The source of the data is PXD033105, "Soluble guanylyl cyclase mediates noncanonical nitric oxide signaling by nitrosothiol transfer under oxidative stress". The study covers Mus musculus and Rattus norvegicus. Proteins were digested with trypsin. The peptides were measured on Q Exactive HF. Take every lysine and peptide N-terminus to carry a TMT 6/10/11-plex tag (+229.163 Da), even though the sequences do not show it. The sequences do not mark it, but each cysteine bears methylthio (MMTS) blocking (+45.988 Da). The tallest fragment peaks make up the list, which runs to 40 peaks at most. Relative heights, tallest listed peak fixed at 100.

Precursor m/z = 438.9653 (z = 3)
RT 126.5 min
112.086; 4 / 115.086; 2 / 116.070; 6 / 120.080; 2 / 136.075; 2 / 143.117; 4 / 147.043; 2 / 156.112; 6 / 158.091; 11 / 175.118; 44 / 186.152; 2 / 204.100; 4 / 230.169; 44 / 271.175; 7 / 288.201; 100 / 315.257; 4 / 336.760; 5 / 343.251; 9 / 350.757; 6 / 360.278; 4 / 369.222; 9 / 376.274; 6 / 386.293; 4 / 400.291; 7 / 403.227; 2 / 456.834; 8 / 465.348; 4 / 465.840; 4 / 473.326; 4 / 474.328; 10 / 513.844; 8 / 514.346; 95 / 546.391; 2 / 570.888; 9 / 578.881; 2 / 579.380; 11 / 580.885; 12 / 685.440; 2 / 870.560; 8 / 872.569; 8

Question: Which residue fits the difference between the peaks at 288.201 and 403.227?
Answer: A residue mass of 115.027, that of aspartate (D), matches the observed gap of 115.026.

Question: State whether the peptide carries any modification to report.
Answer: No, none to report.

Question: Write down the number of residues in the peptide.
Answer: 7 residues long.

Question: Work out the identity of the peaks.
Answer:
112.086 imm R-NH3
158.091 y1-NH3
175.118 y1
230.169 intact tag
271.175 y2-NH3
288.201 y2
315.257 a1
343.251 b1
350.757 b2²⁺
400.291 b3²⁺
403.227 y3
456.834 b4²⁺
514.346 b5²⁺
570.888 b6²⁺
685.440 internal-KVLD

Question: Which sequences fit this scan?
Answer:
1) LKVLDLR | 0.98

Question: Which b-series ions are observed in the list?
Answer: b1, b2, b3, b4, b5 and b6.

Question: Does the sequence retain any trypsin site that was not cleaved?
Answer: 1, after K2.

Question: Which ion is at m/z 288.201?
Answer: m/z 288.201 corresponds to y2, i.e. the last 2 residues (LR), charge 1+.